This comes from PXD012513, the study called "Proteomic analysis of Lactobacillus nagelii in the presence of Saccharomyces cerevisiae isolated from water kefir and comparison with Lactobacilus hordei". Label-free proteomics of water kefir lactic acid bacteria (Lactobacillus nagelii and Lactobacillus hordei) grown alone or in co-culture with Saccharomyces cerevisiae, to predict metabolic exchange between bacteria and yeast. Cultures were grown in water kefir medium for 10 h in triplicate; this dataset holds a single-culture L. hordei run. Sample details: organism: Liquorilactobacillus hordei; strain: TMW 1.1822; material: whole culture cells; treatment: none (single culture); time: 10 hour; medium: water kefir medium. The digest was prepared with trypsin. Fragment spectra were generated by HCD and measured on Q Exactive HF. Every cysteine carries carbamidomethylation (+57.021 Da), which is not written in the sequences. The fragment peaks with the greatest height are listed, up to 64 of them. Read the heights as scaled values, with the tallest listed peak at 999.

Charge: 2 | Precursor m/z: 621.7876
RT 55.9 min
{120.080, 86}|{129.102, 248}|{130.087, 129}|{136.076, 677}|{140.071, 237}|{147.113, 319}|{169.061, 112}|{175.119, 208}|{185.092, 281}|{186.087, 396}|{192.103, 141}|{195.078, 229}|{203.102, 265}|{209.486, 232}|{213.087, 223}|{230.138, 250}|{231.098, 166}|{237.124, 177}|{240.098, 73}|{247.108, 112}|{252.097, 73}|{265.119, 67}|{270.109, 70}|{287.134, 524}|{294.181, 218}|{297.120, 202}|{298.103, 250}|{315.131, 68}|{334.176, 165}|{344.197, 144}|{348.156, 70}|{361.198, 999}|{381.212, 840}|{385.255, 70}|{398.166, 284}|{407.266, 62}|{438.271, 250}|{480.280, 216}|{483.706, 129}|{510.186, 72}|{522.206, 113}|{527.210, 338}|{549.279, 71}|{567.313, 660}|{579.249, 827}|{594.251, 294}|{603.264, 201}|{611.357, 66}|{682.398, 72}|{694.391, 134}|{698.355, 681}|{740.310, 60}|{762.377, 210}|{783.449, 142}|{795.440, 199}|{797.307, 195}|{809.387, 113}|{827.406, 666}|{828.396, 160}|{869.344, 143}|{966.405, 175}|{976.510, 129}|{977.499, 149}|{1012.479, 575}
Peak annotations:
immonium F	120.080
y1-H2O+	129.102
y1-NH3+	130.087
y1+	147.113
a2+	203.102
b2-H2O+	213.087
b2+	231.098
b3-H2O+	270.109
internal TGQ	287.134
y2+	294.181
internal GQE-H2O	297.120
internal GQE	315.131
internal VSF	334.176
y3+	381.212
b4-H2O+	398.166
y4+	480.280
b5-H2O+	527.210
y5+	567.313
y6+	698.355
y7-H2O+	809.387
y9+	1012.479
Putative peptide: ETGQEMSVSFK
ID confidence: 99%
Chemical formula: C52H83N13O20S; Backbone bonds with an ion: 7 of 10; Measured neutral mass: 1241.561 Da; Order not shown by the fragments: E1-T2, G3-E5